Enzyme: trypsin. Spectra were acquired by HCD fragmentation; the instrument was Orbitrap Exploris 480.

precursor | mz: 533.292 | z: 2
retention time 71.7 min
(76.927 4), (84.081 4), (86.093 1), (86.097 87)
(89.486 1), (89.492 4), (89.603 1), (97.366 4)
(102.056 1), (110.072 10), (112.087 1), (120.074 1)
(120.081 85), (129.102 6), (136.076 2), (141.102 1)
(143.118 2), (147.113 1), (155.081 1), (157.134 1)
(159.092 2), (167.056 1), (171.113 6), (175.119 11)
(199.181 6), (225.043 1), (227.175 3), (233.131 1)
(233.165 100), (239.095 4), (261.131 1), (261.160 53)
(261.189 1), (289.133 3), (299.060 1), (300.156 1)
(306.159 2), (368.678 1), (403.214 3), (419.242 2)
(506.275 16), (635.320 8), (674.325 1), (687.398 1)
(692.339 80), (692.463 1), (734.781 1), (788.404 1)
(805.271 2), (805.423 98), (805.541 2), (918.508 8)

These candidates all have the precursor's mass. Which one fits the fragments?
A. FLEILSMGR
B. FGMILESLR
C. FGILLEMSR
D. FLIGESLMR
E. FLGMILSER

D, FLIGESLMR. Matched fragment ions of the b and y series: 5 for A, 2 for B, 3 for C, 10 for D and 5 for E.

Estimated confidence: near certain, 99%
Peak assignments:
- imm(L/I), 86.10
- imm(E), 102.06
- imm(R-NH3), 112.09
- imm(F), 120.08
- internal IG-CO, 143.12
- internal IG, 171.11
- y1, 175.12
- internal LI-CO, 199.18
- internal LI, 227.18
- a2, 233.17
- b2, 261.16
- y2-NH3, 289.13
- internal IGE, 300.16
- y2, 306.16
- y7 2+, 403.21
- y3, 419.24
- y4, 506.28
- y5, 635.32
- y6-H2O, 674.33
- y6, 692.34
- y7-NH3, 788.40
- y7, 805.42
- y8, 918.51